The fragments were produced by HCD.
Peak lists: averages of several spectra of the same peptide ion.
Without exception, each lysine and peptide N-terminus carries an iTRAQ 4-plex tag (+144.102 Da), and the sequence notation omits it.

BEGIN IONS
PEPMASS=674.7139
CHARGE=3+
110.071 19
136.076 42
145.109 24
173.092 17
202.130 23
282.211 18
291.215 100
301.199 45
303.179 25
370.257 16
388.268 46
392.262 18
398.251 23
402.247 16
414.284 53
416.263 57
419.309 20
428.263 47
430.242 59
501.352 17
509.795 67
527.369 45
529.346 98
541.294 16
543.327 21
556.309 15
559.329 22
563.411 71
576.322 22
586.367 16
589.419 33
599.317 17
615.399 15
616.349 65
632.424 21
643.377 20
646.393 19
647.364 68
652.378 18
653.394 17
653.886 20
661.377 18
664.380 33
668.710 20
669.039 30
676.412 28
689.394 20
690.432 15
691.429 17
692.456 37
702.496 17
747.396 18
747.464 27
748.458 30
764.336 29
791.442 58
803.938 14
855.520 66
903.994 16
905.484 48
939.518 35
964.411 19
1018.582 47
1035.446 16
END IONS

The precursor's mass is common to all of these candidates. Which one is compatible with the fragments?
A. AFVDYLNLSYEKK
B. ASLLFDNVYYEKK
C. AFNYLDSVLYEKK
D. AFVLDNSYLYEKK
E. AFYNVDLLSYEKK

B

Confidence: almost certain
Fragment annotation: 136.076 = Y immonium, 145.109 = tag ion, 282.211 = y2 2+, 291.215 = y1, 303.179 = b2, 388.268 = a3, 398.251 = b3-H2O, 402.247 = int EK, 416.263 = b3, 428.263 = y4 2+, 501.352 = a4, 509.795 = y5 2+, 529.346 = b4, 559.329 = y6 2+, 563.411 = y2, 616.349 = y7 2+, 668.710 = p-H2O 3+, 669.039 = p-NH3 3+, 676.412 = b5, 692.456 = y3, 747.396 = y9 2+, 791.442 = b6, 803.938 = y10 2+, 855.520 = y4, 903.994 = y12 2+, 905.484 = b7, 1018.582 = y5